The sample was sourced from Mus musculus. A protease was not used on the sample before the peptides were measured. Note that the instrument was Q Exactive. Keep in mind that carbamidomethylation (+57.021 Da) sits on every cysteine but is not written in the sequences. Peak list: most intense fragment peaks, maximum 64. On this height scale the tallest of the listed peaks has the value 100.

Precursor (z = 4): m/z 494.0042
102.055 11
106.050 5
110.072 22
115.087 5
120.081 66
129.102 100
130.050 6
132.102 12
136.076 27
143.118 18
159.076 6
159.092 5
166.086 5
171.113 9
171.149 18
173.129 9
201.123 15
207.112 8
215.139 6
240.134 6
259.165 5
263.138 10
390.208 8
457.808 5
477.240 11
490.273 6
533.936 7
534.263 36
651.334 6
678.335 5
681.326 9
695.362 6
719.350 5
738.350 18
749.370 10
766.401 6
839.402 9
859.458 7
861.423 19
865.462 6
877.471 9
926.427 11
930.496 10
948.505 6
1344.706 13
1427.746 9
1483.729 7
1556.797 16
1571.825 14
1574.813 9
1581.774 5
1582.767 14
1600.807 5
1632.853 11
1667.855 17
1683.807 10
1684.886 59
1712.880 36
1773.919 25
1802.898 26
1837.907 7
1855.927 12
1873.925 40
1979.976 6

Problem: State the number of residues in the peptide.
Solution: The peptide has 19 residues.

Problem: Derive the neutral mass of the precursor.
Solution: It is 1971.988 Da, since (m/z − 1.00728) × 4 gives that value.

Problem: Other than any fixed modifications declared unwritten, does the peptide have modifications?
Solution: Negative.

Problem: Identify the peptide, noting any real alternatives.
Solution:
1. VAYRPGGFKASTGFGSNTR (prob. 0.99)

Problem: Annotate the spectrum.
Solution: 120.081 is immonium F | 136.076 is immonium Y | 143.118 is a2 | 171.113 is b2 | 390.208 is y3 | 477.240 is y4 | 490.273 is b4 | 534.263 is y5 | 681.326 is y6 | 738.350 is y7 | 839.402 is y8 | 926.427 is y9 | 1483.729 is y15 | 1802.898 is y17 | 1855.927 is y18-H2O | 1873.925 is y18

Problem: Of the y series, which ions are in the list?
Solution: y3, y4, y5, y6, y7, y8, y9, y15, y17 and y18.

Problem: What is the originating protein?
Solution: Claudin-18 (Cldn18, P56857), residues 221 to 239.